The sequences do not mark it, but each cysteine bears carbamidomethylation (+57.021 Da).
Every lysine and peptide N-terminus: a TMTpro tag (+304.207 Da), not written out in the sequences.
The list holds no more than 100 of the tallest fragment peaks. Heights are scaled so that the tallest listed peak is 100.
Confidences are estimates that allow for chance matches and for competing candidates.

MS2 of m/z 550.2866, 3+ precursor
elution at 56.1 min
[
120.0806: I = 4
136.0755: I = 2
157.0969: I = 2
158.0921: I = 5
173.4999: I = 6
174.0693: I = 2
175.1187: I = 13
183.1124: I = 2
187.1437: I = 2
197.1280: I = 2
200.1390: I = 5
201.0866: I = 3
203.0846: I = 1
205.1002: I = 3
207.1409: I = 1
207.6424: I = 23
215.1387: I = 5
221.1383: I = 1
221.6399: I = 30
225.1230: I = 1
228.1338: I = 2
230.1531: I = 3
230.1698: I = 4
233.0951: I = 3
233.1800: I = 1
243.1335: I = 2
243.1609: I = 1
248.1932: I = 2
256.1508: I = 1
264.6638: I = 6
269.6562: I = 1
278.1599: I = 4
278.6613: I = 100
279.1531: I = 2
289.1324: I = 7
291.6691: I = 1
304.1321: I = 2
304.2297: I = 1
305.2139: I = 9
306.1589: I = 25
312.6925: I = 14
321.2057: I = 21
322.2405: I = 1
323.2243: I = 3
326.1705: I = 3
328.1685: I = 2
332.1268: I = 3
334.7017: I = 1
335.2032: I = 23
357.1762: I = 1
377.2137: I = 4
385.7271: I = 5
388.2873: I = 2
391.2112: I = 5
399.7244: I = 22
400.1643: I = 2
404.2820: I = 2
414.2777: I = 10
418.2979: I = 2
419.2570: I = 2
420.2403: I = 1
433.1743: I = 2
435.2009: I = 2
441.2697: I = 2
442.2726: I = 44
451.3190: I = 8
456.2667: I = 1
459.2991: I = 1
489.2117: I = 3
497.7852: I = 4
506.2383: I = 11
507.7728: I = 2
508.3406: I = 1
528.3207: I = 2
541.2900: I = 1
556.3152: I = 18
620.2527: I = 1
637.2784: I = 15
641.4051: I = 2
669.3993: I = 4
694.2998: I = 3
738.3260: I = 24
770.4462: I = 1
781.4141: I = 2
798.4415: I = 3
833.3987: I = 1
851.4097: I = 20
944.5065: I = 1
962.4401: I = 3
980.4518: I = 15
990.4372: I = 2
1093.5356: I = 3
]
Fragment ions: 158.0921 [y1-NH3], 175.1187 [y1], 187.1437 [LT-CO internal], 197.1280 [LT-H2O internal], 200.1390 [NL-CO internal], 201.0866 [AE internal], 203.0846 [MA internal], 205.1002 [TM-CO internal], 215.1387 [LT internal], 221.6399 [b1^2], 225.1230 [LE-H2O internal], 228.1338 [NL internal], 233.0951 [TM internal], 243.1335 [LE internal], 269.6562 [b2-H2O^2], 278.6613 [b2^2], 289.1324 [y2-NH3], 304.1321 [TMA internal], 305.2139 [cleaved tag], 306.1589 [y2], 332.1268 [MAE internal], 335.2032 [b3^2], 357.1762 [NLE internal], 391.2112 [b4-NH3^2], 399.7244 [b4^2], 414.2777 [a1], 433.1743 [TMAE internal], 435.2009 [y3], 442.2726 [b1], 456.2667 [b5^2], 489.2117 [y4-NH3], 497.7852 [b6-H2O^2], 506.2383 [y4], 528.3207 [a2], 556.3152 [b2], 620.2527 [y5-NH3], 637.2784 [y5], 641.4051 [a3], 669.3993 [b3], 738.3260 [y6], 770.4462 [a4], 781.4141 [b4-NH3], 798.4415 [b4], 833.3987 [y7-H2O], 851.4097 [y7], 962.4401 [y8-H2O], 980.4518 [y8], 1093.5356 [y9]
Top candidate: HNLELTMAEMR
Conf.: 0.99
Modifications: only the fixed ones
Precursor error: -1.1 ppm
Explained intensity: 75%
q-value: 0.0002
Order not shown by the fragments: none

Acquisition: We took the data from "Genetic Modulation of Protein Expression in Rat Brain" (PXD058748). The sample derives from Rattus norvegicus. Sample conditions: material: whole brain. Digest: trypsin. Tandem mass spectra were obtained on Orbitrap Fusion by means of HCD fragmentation.